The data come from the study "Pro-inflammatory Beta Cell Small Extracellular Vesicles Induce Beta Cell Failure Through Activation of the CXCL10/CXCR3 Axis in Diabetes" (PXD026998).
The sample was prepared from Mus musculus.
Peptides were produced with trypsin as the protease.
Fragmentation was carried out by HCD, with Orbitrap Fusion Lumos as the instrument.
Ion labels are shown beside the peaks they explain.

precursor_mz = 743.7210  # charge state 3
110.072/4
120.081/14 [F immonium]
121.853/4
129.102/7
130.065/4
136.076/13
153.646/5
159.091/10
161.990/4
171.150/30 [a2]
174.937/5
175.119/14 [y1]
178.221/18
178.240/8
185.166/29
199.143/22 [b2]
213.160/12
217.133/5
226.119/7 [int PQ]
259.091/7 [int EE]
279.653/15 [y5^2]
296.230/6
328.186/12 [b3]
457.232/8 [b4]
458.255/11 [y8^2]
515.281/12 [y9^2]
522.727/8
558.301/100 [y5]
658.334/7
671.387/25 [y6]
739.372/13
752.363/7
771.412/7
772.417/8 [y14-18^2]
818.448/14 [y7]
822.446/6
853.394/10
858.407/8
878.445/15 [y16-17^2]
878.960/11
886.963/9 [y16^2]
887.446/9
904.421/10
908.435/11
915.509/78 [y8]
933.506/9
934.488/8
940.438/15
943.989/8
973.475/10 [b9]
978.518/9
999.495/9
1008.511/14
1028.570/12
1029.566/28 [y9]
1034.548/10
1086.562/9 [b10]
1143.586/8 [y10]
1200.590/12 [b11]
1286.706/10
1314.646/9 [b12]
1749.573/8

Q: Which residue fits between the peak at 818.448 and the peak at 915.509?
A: Between the peaks lies a gap of 97.061, matching proline (P), for which the residue mass is 97.053.

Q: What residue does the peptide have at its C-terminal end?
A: Arginine, R.

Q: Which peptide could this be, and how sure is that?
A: VVEEPNTFGLNNPFLPQASR
Reliability: very high

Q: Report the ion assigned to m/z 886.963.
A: m/z 886.963 is identified as y16^2, representing the last 16 residues (PNTFGLNNPFLPQASR), charge 2+.

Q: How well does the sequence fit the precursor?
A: The calculated m/z comes out at 743.7148, for an error of +8.3 ppm.

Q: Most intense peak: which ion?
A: The ion y5 accounts for m/z 558.301: the last 5 residues (PQASR), charge 1+.